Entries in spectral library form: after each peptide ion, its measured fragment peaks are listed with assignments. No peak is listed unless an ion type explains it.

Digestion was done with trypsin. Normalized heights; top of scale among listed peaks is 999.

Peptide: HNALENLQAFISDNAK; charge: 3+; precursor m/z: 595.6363
(129.102 182) y1-H2O | (130.086 101) y1-NH3 | (147.113 225) y1 | (186.087 164) int NA
(191.118 100) int AF-CO | (200.140 51) y2-H2O | (201.123 260) y2-NH3 | (215.139 51) int LE-CO
(218.151 113) y2 | (219.113 55) int AF | (226.081 55) int EN-H2O | (228.135 63) int NL
(233.164 258) int FI-CO | (242.150 117) int LQ | (243.134 51) int LE | (244.093 110) int EN
(252.109 217) b2 | (261.159 100) int FI | (299.170 51) int NAL | (305.136 59) b3-H2O
(315.165 48) y3-NH3 | (323.147 221) b3 | (332.193 140) y3 | (388.146 113) int SDNA
(436.229 337) b4 | (496.251 59) b9²⁺ | (534.253 593) y5 | (565.273 335) b5
(647.336 410) y6 | (662.294 114) b6-NH3 | (679.316 999) b6 | (775.379 48) b7-NH3
(777.387 61) y7-NH3 | (792.401 300) b7 | (794.404 484) y7 | (865.443 523) y8
(976.465 138) y9-NH3 | (991.505 56) b9
Confidence: near certain, 99%

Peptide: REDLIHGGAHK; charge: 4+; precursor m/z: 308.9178
(86.096 999) immonium L/I | (88.039 91) immonium D | (110.071 572) immonium H | (112.087 57) immonium R-NH3
(129.102 177) y1-H2O | (130.086 102) y1-NH3 | (147.113 131) y1 | (195.088 43) int HG
(199.180 98) int LI-CO | (202.775 89) y6³⁺ | (227.174 20) int LI | (251.151 43) int IH
(252.109 23) int HGG | (266.162 25) y2-H2O | (284.170 56) y2 | (286.151 119) b2
(303.659 184) y6²⁺ | (323.146 149) int HGGA | (360.200 44) y7²⁺ | (383.167 70) b3-H2O
(401.178 516) b3 | (469.250 121) y5 | (496.251 22) b4-H2O | (514.262 148) b4
(627.345 45) b5
Confidence: near certain, 99%

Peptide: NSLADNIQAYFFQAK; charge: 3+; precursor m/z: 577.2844
(120.081 321) immonium F | (174.090 228) a2 | (202.083 306) b2 | (218.147 235) y2
(267.148 230) int FF-CO | (276.133 246) int FQ | (295.144 213) int FF | (297.152 175) b3-H2O
(315.166 432) b3 | (328.198 175) y3-H2O | (346.203 300) y3 | (369.178 230) b4-NH3
(386.203 512) b4 | (483.225 175) b5-H2O | (493.284 535) y4 | (501.231 263) b5
(597.255 177) b6-H2O | (598.248 607) b6-NH3 | (615.273 864) b6 | (640.353 861) y5
(728.357 413) b7 | (803.403 304) y6 | (839.398 225) b8-NH3 | (856.424 177) b8
(874.445 448) y7 | (910.411 198) b9-NH3 | (927.452 273) b9 | (1002.489 999) y8
Confidence: near certain, 99%

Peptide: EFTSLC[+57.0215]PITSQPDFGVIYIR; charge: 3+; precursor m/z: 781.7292
(171.077 65) int TS-H2O | (175.119 102) y1 | (183.149 272) int PI-CO | (185.092 50) int PD-CO
(189.086 84) int TS | (201.123 58) int SL | (211.144 87) int PI | (213.087 197) int PD
(216.098 73) int SQ | (249.123 610) a2 | (259.108 58) b2-H2O | (277.118 252) b2
(288.203 39) y2 | (294.182 75) int PIT-H2O | (312.191 151) int PIT | (360.155 137) b3-H2O
(361.153 70) int SLC[+57.0215] | (371.175 168) int LC[+57.0215]P | (447.186 54) b4-H2O | (451.266 141) y3
(472.220 61) int C[+57.0215]PIT | (516.247 60) int PDFGV | (527.286 83) int PITSQ | (560.272 114) b5-H2O
(564.350 225) y4 | (663.417 62) y5 | (720.303 102) b6-H2O | (720.440 302) y6
(738.313 44) b6 | (867.509 454) y7 | (982.538 154) y8 | (1079.588 999) y9
(1190.622 53) y10-NH3 | (1207.650 47) y10 | (1395.731 100) y12
Confidence: near certain, 99%